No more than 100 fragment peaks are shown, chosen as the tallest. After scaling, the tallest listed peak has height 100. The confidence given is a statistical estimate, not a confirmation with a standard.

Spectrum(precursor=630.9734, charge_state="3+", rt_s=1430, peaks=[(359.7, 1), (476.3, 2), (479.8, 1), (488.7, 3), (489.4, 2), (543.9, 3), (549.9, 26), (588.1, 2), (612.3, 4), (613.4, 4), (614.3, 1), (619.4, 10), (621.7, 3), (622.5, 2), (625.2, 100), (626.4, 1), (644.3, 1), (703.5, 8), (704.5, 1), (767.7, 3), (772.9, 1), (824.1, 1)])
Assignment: EDLKTQAEEENKETAR (0.99)
Elemental formula: C76H127N23O33
Calculated mass: 1889.8967 Da
Share of listed intensity explained: 77%
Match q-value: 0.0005
Taxon: Butyrivibrio fibrisolvens
Precursor neutral mass: 1889.898 Da
Order not fixed by the main ion series: E1-D2, T5-E8, E9-R16
Marked peaks: {"parent-H2O^3": 625.2, "y14^3": 549.9, "y12^2": 703.5, "y8^2": 488.7, "y13^2": 767.7}

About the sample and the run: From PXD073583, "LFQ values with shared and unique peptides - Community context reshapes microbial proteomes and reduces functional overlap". Sample conditions: medium: YCFA medium. The peptides come from proteins digested with trypsin. The spectra were recorded with CID fragmentation. Fragment m/z values are accurate only to about 0.5.